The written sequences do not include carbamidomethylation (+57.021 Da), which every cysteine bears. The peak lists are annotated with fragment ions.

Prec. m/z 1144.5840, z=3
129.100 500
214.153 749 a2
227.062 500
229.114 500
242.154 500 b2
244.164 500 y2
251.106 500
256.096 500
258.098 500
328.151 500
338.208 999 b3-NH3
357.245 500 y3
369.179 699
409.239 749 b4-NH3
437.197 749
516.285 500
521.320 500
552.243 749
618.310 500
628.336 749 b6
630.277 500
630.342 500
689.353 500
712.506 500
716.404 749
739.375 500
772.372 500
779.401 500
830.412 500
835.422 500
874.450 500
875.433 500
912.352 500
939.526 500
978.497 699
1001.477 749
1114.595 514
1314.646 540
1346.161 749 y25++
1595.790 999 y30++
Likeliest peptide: QILASDLFSSAAFGGKDLM[+15.9949]FSDATTELIELPK
Reliability: weak, 60%

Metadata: The sample was sourced from Cyprinus carpio. Recorded for this sample: material: skin mucus; treatment: non-exposed control; group: non-exposed control. The digest was prepared with trypsin. Analysis was carried out on TripleTOF 5600.